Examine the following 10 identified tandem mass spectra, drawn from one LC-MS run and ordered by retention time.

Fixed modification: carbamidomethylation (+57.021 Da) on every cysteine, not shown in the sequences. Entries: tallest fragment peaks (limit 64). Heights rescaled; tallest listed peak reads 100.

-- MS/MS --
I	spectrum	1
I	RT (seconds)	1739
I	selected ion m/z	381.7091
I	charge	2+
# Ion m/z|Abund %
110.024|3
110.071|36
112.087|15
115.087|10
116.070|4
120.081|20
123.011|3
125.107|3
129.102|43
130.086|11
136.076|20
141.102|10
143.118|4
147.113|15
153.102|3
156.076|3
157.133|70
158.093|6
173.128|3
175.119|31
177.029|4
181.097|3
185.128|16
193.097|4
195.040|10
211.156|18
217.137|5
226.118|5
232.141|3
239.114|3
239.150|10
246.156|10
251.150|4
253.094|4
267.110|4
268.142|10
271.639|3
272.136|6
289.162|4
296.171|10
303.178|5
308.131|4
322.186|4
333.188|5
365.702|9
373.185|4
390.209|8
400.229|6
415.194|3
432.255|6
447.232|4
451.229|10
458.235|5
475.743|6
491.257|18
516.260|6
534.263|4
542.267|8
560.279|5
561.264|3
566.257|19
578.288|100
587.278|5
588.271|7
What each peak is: 175.119 [y(1) +R] | 289.162 [y(2) +N] | 390.209 [y(3) +T] | 491.257 [y(4) +T] | 578.288 [y(5) +S] | 185.128 [b(2) +AL] | 158.093 [y(1)-17] | 272.136 [y(2)-17] | 373.185 [y(3)-17] | 560.279 [y(5)-18] | 561.264 [y(5)-17] | 157.133 [a(2)] | 112.087 [Imm-R-17]
Leading candidate: ALSTTNR (very high)
Mass error: +0.6 ppm
From protein: 3-isopropylmalate dehydratase large subunit (leuC, A0A857DJJ4)

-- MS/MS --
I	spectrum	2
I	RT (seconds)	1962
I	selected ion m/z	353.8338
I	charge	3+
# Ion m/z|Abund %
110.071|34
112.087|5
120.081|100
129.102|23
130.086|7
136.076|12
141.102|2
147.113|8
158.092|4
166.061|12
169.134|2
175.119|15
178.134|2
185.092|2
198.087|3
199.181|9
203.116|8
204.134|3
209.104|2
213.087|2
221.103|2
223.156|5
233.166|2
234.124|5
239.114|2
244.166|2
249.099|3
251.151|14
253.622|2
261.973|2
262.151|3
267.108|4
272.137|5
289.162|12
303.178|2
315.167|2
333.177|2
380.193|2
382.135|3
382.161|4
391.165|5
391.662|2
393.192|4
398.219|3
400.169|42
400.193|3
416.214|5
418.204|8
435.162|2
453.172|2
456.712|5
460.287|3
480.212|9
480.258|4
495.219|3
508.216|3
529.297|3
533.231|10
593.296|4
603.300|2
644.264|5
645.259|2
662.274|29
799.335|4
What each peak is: 175.119 [y(1) +R] | 289.162 [y(2) +N] | 418.204 [y(3) +E] | 533.231 [y(4) +D] | 662.274 [y(5) +E] | 799.335 [y(6) +H] | 400.169 [y(6)^2] | 456.712 [y(7)^2 +I] | 398.219 [b(3) +FIH] | 158.092 [y(1)-17] | 272.137 [y(2)-17] | 400.193 [y(3)-18] | 644.264 [y(5)-18] | 391.165 [y(6)-18^2] | 233.166 [a(2)] | 223.156 [IH-28 internal] | 239.114 [HE-28 internal] | 249.099 [HE-18 internal] | 251.151 [IH internal] | 267.108 [HE internal] | 380.193 [IHE internal] | 382.135 [HED internal] | 495.219 [IHED internal] | 110.071 [Imm-H] | 112.087 [Imm-R-17] | 120.081 [Imm-F]
Leading candidate: FIHEDENR (very high)
Mass error: +1.4 ppm

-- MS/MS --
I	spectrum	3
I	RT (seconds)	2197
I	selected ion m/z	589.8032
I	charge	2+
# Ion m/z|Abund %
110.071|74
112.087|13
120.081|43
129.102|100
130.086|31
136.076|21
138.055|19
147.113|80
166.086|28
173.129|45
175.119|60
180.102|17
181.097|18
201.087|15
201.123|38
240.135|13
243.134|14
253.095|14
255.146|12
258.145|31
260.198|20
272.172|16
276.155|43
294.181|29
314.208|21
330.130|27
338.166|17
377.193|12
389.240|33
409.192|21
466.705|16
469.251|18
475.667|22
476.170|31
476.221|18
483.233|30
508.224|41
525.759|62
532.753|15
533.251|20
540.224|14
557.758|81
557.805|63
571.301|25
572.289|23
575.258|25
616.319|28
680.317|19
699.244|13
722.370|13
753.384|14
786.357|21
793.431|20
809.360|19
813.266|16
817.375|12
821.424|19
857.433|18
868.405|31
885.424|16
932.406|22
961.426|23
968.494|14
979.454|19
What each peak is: 147.113 [y(1) +K] | 294.181 [y(2) +F] | 786.357 [b(6)] | 885.424 [b(7) +V] | 129.102 [y(1)-18] | 130.086 [y(1)-17] | 821.424 [b(7)-64] | 868.405 [b(7)-17] | 968.494 [b(8)-64] | 857.433 [a(7)] | 557.805 [parent-64^2] | 112.087 [Imm-R-17] | 120.081 [Imm-F]
Leading candidate: RPEM[Oxidation]QQVFK (high)
Mass error: +0.4 ppm
Likely also present: VM[Oxidation]DHFM[Oxidation]NPR (2+, m/z 589.76): 175.119 [y(1)] | 272.172 [y(2)] | 533.251 [y(4)] | 680.317 [y(5)] | 817.375 [y(6)] | 932.406 [y(7)]

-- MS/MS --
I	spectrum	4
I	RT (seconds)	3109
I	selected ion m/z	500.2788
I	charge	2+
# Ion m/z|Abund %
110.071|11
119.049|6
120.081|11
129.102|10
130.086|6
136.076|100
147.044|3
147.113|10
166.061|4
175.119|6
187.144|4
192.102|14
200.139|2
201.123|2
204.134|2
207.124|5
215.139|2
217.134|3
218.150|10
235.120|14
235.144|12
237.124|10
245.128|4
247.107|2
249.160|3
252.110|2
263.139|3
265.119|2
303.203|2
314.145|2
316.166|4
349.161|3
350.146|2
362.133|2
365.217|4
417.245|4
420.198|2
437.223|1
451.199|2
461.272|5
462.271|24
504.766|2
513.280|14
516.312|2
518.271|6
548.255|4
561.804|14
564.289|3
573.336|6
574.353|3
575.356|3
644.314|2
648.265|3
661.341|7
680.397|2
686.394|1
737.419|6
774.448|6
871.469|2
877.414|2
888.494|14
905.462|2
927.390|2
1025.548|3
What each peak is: 147.113 [y(1) +K] | 204.134 [y(2) +G] | 303.203 [y(3) +V] | 461.272 [y(5) +GT] | 574.353 [y(6) +I] | 737.419 [y(7) +Y] | 263.139 [b(2) +YV] | 129.102 [y(1)-18] | 130.086 [y(1)-17] | 245.128 [b(2)-18] | 235.144 [a(2)] | 136.076 [Imm-Y]
Leading candidate: YVYIGTVGK (very high)
Mass error: -0.6 ppm
Likely also present: YTDPHNAQLPFAK (3+, m/z 501.25): 218.150 [y(2)] | 265.119 [b(2)] | 365.217 [y(3)] | 462.271 [y(4)] | 575.356 [y(5)] | 774.448 [y(7)] | 888.494 [y(8)] | 927.390 [b(8)] | 1025.548 [y(9)]

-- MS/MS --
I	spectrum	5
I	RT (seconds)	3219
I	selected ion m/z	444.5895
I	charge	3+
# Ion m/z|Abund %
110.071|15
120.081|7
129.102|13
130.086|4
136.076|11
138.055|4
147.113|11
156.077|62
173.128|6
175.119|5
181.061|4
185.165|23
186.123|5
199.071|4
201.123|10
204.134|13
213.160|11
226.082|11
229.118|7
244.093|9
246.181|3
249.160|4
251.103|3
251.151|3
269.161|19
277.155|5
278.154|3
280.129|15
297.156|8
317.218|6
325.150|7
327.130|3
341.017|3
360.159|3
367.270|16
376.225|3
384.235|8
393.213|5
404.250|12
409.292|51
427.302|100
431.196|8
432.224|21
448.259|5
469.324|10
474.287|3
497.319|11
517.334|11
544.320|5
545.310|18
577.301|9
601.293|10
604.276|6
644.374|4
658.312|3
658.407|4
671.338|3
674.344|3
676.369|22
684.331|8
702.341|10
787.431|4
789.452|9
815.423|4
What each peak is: 147.113 [y(1) +K] | 204.134 [y(2) +G] | 317.218 [y(3) +I] | 404.250 [y(4) +S] | 517.334 [y(5) +I] | 601.293 [b(5)] | 702.341 [b(6) +T] | 815.423 [b(7) +L] | 129.102 [y(1)-18] | 130.086 [y(1)-17] | 186.123 [y(2)-18] | 684.331 [b(6)-18] | 674.344 [a(6)] | 787.431 [a(7)]
Leading candidate: ERVSETLISIGK (high)
Mass error: +0.8 ppm

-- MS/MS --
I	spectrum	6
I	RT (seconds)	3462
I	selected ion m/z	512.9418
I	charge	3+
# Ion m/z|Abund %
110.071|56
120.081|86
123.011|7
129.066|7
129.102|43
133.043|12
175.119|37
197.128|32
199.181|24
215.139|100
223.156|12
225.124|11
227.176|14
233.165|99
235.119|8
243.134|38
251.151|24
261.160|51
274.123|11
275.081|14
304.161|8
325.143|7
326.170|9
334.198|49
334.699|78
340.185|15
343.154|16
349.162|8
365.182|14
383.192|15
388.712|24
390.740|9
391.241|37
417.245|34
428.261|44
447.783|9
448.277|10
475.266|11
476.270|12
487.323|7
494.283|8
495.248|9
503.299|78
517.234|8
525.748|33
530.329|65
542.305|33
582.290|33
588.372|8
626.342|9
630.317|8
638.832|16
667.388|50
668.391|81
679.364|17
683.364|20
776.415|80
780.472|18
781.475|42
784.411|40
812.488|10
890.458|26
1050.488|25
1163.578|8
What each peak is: 175.119 [y(1) +R] | 428.261 [y(4) +PVG] | 542.305 [y(5) +N] | 679.364 [y(6) +H] | 340.185 [y(6)^2] | 776.415 [y(7) +P] | 388.712 [y(7)^2] | 890.458 [y(8) +N] | 1050.488 [y(9) +C] | 525.748 [y(9)^2] | 1163.578 [y(10) +L] | 582.290 [y(10)^2] | 638.832 [y(11)^2 +I] | 261.160 [b(2) +LF] | 487.323 [b(4) +IL] | 517.234 [y(9)-17^2] | 630.317 [y(11)-17^2] | 233.165 [a(2)] | 349.162 [NPH internal] | 110.071 [Imm-H] | 120.081 [Imm-F] | 133.043 [Imm-C(cam)]
Leading candidate: LFILCNPHNPVGR (very high)
Mass error: +0.3 ppm
Likely also present: ELLHLLER (2+, m/z 511.80): 243.134 [b(2)] | 304.161 [y(2)] | 417.245 [y(3)] | 530.329 [y(4)] | 667.388 [y(5)] | 780.472 [y(6)]

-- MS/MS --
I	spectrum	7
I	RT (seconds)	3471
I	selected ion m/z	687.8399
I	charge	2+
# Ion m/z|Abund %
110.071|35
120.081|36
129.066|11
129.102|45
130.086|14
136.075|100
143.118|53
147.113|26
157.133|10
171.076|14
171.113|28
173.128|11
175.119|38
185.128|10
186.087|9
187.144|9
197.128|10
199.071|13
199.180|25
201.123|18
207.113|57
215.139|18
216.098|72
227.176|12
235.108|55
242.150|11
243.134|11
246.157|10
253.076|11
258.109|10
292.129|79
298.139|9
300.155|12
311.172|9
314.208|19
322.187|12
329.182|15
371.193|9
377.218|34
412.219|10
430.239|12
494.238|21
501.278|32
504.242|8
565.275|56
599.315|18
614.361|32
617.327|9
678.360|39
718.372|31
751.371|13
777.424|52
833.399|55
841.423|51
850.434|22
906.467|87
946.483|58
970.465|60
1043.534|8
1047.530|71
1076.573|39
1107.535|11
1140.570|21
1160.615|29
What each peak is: 175.119 [y(1) +R] | 494.238 [y(4) +AM[Oxidation]T] | 565.275 [y(5) +A] | 678.360 [y(6) +I] | 841.423 [y(7) +Y] | 970.465 [y(8) +E] | 1140.570 [y(10) +GI] | 235.108 [b(2) +YA] | 292.129 [b(3) +G] | 430.239 [y(4)-64] | 501.278 [y(5)-64] | 614.361 [y(6)-64] | 777.424 [y(7)-64] | 906.467 [y(8)-64] | 1076.573 [y(10)-64] | 207.113 [a(2)] | 242.150 [AGI internal] | 300.155 [GIE internal] | 371.193 [AGIE internal] | 136.075 [Imm-Y]
Leading candidate: YAGIEYIAAM[Oxidation]TR (very high)
Mass error: +0.2 ppm

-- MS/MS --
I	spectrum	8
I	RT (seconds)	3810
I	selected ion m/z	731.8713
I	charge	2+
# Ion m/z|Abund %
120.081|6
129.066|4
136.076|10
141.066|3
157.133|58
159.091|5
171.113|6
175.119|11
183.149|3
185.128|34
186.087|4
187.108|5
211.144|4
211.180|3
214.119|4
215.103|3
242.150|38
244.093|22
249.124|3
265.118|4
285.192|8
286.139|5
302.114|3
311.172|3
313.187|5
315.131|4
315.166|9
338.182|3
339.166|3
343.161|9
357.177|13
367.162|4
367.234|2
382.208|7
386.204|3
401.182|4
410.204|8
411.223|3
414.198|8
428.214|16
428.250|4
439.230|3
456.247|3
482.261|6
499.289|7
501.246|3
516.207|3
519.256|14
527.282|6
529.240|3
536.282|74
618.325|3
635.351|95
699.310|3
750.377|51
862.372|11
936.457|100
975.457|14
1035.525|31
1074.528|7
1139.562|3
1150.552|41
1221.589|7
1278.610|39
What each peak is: 175.119 [y(1) +R] | 338.182 [y(2) +Y] | 439.230 [y(3) +T] | 536.282 [y(4) +P] | 635.351 [y(5) +V] | 750.377 [y(6) +D] | 936.457 [y(7) +W] | 1035.525 [y(8) +V] | 1150.552 [y(9) +D] | 1221.589 [y(10) +A] | 1278.610 [y(11) +G] | 185.128 [b(2) +AL] | 242.150 [b(3) +G] | 313.187 [b(4) +A] | 428.214 [b(5) +D] | 527.282 [b(6) +V] | 519.256 [y(4)-17] | 618.325 [y(5)-17] | 410.204 [b(5)-18] | 157.133 [a(2)] | 285.192 [a(4)] | 499.289 [a(6)] | 129.066 [GA internal] | 171.113 [LG internal] | 187.108 [DV-28 internal] | 215.103 [DV internal] | 244.093 [GAD internal] | 265.118 [TY internal] | 286.139 [ADV internal] | 302.114 [WD internal] | 343.161 [GADV internal] | 357.177 [LGAD internal] | 401.182 [DVW internal] | 516.207 [DVWD internal] | 136.076 [Imm-Y] | 159.091 [Imm-W]
Leading candidate: ALGADVWDVPTYR (very high)
Mass error: +1.9 ppm

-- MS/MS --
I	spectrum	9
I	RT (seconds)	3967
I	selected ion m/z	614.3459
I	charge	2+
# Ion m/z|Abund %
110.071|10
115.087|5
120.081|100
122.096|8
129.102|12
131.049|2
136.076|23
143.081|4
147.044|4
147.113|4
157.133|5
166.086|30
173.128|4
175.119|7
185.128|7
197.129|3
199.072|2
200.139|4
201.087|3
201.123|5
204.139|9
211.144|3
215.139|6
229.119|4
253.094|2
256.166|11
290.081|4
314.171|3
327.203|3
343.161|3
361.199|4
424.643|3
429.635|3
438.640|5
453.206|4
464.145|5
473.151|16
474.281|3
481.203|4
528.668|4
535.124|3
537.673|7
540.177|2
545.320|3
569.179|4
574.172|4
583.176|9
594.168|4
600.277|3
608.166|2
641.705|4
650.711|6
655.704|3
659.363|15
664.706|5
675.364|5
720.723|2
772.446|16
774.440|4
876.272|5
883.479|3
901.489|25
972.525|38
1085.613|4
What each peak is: 175.119 [y(1) +R] | 361.199 [y(2) +W] | 474.281 [y(3) +L] | 545.320 [y(4) +A] | 659.363 [y(5) +N] | 772.446 [y(6) +I] | 901.489 [y(7) +E] | 972.525 [y(8) +A] | 1085.613 [y(9) +I] | 143.081 [b(2) +AA] | 256.166 [b(3) +I] | 327.203 [b(4) +A] | 883.479 [y(7)-18] | 115.087 [a(2)] | 314.171 [IAE internal]
Leading candidate: AAIAEINALWR (very high)
Mass error: +0.1 ppm

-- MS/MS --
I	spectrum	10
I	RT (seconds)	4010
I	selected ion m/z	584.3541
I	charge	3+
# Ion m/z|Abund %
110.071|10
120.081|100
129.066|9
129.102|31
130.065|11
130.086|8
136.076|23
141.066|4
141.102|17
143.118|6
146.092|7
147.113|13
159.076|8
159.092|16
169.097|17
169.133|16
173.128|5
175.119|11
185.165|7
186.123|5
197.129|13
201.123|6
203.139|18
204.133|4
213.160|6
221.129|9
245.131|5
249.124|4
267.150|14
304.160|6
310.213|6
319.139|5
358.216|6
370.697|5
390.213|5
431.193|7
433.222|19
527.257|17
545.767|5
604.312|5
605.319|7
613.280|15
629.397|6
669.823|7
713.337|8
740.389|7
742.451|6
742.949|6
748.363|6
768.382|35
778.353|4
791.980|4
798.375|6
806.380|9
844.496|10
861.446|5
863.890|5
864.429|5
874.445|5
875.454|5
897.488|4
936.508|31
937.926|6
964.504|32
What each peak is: 147.113 [y(1) +K] | 844.496 [y(7)] | 742.451 [y(13)^2] | 791.980 [y(14)^2 +V] | 169.097 [b(2) +AP] | 129.102 [y(1)-18] | 130.086 [y(1)-17] | 141.102 [a(2)] | 159.092 [Imm-W] | 742.949 [y(13)^2 isotope]
Leading candidate: APVLVEGIKPLVTTWK (high)
Mass error: +0.7 ppm
Likely also present: VFTREDLIDCIWGK (3+, m/z 584.63): 204.133 [y(2)] | 390.213 [y(3)] | 748.363 [b(6)] | 778.353 [y(6)] | 861.446 [b(7)]

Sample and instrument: Proteins were subjected to digestion with trypsin. The peptide ions were fragmented by HCD; the mass spectrometer was Orbitrap Exploris 480.